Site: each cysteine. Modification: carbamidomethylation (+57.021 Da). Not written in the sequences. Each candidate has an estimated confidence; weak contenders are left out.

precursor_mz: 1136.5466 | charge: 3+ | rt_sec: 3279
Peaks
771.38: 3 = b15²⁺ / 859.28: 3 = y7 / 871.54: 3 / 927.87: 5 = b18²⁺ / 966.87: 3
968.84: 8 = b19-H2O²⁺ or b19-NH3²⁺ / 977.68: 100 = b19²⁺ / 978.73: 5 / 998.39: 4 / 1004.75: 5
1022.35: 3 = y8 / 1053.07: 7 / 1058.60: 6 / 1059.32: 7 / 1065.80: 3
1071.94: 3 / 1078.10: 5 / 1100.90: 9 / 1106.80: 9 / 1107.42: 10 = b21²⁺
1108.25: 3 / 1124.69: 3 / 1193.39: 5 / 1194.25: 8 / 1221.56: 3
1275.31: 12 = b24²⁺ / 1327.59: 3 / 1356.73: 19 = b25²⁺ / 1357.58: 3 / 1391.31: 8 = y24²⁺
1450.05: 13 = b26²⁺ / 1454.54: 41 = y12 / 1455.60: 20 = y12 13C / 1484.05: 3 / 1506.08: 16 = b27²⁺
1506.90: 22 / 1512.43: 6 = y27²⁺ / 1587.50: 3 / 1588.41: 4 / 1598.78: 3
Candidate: VITAGGKPEACVDDKPQ(deam)SVPYATYYWLYGSA
Est. probability: 0.90
Monoisotopic mass: 3406.6068 Da
Precursor mass error: +3.3 ppm
Intensity explained: 67%
Cleavages seen: 11 of 30
Measured neutral mass: 3406.618 Da
Order not shown by the fragments: V1-A4, G5-K7, P8-K15, P16-S18, P20-Y21, A22-T23, Y28-A31

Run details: Organism: Verticillium longisporum. Recorded for this sample: strain: Vl43; material: culture supernatant (exoproteome); medium: simulated xylem medium; time: 4 days in test medium after 4 days pre-culture. Protease: trypsin. Fragmentation was carried out by CID, with LTQ Orbitrap Velos as the instrument. MS2 resolution: low (0.5 m/z tolerance).